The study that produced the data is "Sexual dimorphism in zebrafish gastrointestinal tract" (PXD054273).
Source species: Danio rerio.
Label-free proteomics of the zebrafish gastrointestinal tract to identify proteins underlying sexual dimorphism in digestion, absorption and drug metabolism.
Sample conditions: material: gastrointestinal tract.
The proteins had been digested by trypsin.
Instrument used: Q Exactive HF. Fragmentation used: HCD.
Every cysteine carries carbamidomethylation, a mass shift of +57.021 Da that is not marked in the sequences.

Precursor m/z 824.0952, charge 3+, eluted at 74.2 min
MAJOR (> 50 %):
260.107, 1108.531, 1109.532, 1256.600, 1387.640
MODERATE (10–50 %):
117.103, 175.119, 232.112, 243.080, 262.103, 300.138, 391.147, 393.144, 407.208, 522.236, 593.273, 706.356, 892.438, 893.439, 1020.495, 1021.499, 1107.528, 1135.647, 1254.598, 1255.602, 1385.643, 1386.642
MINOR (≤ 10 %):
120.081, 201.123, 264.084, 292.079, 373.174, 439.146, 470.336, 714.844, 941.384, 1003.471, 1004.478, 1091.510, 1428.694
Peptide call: EELSMLILLPEETQDGSDPLLK
Conf.: about even
Runners-up: none in contention
Neutral mass: 2469.264 Da
Peaks accounted for:
* 714.844 = y13++
* 470.336 = y4
* 1428.694 = y13
Apparently also in the isolation window: VCMFSQWIADTMR, 2+, precursor 822.87. Ions: y1 175.119, b2 260.107, b3 391.147, y3 407.208, y4 522.236, y5 593.273, y6 706.356, y7 892.438, y8 1020.495, y9 1107.528, y10 1254.598, y11 1385.643